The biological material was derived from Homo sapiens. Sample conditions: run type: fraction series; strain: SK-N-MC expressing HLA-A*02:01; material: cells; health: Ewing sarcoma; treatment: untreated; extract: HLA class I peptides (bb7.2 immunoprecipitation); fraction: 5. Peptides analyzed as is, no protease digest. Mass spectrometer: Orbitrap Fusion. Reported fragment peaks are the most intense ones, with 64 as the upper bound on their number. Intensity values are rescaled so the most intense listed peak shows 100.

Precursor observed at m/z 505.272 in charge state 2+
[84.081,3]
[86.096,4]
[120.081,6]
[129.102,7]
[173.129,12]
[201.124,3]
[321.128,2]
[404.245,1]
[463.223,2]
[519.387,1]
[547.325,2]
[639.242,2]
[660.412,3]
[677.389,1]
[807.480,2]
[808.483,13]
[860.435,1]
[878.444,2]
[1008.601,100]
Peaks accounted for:
463.223	y4+
547.325	b5+
878.444	b8+
860.435	b8-H2O+
84.081	immonium K-NH3
86.096	immonium L/I
120.081	immonium F
Leading candidate: KIFSAPSM[Oxidation]L (probable)
Modifications: oxidation on M8 | Formula: C46H76N10O13S | Calculated monoisotopic mass: 1008.5314 Da | Matched intensity: 12% | Backbone bonds with an ion: 2 of 8 | Taxon: Homo sapiens | Order not shown by the fragments: K1-A5, P6-M8